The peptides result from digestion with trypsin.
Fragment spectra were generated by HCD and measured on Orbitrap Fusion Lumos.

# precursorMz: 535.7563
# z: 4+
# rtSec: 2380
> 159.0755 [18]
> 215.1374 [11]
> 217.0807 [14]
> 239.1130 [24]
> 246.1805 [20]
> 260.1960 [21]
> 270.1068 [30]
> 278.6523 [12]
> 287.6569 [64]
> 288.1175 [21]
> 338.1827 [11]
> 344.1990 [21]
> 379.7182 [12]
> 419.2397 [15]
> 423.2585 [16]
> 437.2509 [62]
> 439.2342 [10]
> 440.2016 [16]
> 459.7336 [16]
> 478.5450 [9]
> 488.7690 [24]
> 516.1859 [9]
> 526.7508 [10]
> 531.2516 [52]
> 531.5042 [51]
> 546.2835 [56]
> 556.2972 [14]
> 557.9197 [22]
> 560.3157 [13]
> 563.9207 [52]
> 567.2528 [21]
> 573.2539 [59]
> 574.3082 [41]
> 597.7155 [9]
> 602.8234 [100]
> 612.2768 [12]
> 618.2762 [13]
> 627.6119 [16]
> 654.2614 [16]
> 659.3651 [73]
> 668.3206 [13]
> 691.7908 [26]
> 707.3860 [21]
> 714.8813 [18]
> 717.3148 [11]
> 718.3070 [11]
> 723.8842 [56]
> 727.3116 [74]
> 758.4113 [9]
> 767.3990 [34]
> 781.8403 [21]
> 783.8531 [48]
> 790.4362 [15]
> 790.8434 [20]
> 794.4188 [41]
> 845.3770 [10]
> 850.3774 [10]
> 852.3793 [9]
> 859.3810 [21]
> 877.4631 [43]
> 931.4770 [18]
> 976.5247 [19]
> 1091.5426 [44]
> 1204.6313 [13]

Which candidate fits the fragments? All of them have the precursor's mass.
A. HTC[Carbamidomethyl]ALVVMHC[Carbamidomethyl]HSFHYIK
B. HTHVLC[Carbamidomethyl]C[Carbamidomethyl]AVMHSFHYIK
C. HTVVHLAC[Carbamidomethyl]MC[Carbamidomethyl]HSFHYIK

The answer is C.

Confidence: 0.99
Labelled peaks:
m/z 239.1130: b2
m/z 260.1960: y2
m/z 278.6523: b5-H2O 2+
m/z 287.6569: b5 2+
m/z 338.1827: b3
m/z 344.1990: b6 2+
m/z 379.7182: b7 2+
m/z 419.2397: b4-H2O
m/z 423.2585: y3
m/z 437.2509: b4
m/z 459.7336: b8 2+
m/z 478.5450: b12 3+
m/z 531.2516: precursor-H2O 4+
m/z 531.5042: precursor-NH3 4+
m/z 556.2972: b5-H2O
m/z 560.3157: y4
m/z 573.2539: b14 3+
m/z 574.3082: b5
m/z 627.6119: b15 3+
m/z 668.3206: y16 3+
m/z 691.7908: y10 2+
m/z 707.3860: y5
m/z 717.3148: b12 2+
m/z 718.3070: y11-H2O 2+
m/z 727.3116: y11 2+
m/z 781.8403: b13-H2O 2+
m/z 783.8531: y12 2+
m/z 790.8434: b13 2+
m/z 794.4188: y6
m/z 850.3774: b14-H2O 2+
m/z 852.3793: y13 2+
m/z 859.3810: b14 2+
m/z 931.4770: y7
Apparently also in the isolation window: ASEIIDVSSKAEEVK, 3+, precursor 535.62. Ions: b2 159.0755, y2 246.1805, b3 288.1175, y8 877.4631, y9 976.5247, y11 1204.6313